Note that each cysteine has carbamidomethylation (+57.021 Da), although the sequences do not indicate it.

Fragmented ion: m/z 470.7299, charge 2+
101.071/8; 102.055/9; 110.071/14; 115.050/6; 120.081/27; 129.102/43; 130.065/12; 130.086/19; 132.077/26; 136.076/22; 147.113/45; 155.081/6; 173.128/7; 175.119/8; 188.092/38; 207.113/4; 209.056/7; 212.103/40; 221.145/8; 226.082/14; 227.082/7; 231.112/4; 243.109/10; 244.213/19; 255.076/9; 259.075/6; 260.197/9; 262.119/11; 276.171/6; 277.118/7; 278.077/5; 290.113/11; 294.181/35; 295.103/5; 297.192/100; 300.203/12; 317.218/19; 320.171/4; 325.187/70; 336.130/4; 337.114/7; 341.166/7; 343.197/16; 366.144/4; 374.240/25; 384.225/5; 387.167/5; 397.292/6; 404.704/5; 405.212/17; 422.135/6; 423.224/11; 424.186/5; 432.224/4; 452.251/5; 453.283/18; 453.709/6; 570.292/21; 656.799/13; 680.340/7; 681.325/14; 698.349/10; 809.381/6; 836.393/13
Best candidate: NQQFEFK
Confidence in the match: very strong, 99%
Modifications: none
Formula: C43H61N11O13
Theoretical neutral mass: 939.4450 Da
Precursor mass error: +0.2 ppm
Matched intensity: 33%
Bonds covered: 5 of 6
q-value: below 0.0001
Order not shown by the fragments: N1-Q2
Annotated peaks:
101.071/8 [imm. Q]; 102.055/9 [imm. E]; 110.071/14 [?]; 115.050/6 [?]; 120.081/27 [imm. F]; 129.102/43 [y1-H2O]; 130.065/12 [?]; 130.086/19 [y1-NH3]; 132.077/26 [?]; 136.076/22 [?]; 147.113/45 [y1]; 155.081/6 [?]; 173.128/7 [?]; 175.119/8 [?]; 188.092/38 [?]; 207.113/4 [?]; 209.056/7 [?]; 212.103/40 [?]; 221.145/8 [?]; 226.082/14 [b2-NH3]; 227.082/7 [?]; 231.112/4 [?]; 243.109/10 [b2]; 244.213/19 [?]; 255.076/9 [?]; 259.075/6 [?]; 260.197/9 [?]; 262.119/11 [?]; 276.171/6 [y2-H2O]; 277.118/7 [?]; 278.077/5 [?]; 290.113/11 [?]; 294.181/35 [y2]; 295.103/5 [?]; 297.192/100 [?]; 300.203/12 [?]; 317.218/19 [?]; 320.171/4 [?]; 325.187/70 [?]; 336.130/4 [?]; 337.114/7 [?]; 341.166/7 [y5-NH3++]; 343.197/16 [?]; 366.144/4 [?]; 374.240/25 [?]; 384.225/5 [?]; 387.167/5 [?]; 397.292/6 [?]; 404.704/5 [y6-H2O++]; 405.212/17 [y3-H2O]; 422.135/6 [?]; 423.224/11 [y3]; 424.186/5 [int(FEF)]; 432.224/4 [?]; 452.251/5 [?]; 453.283/18 [?]; 453.709/6 [?]; 570.292/21 [y4]; 656.799/13 [?]; 680.340/7 [y5-H2O]; 681.325/14 [y5-NH3]; 698.349/10 [y5]; 809.381/6 [y6-NH3]; 836.393/13 [?]

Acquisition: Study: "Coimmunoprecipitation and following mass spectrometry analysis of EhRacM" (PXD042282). Source species: Entamoeba histolytica HM-1:IMSS. Sample conditions: strain: HM-1:IMSS; material: trophozoites; genotype: HA-EhRacM overexpression; treatment: DSP crosslinking; medium: BIS medium; extract: anti-HA co-immunoprecipitation eluate. The proteins had been digested by trypsin. MS used: Orbitrap Fusion Lumos.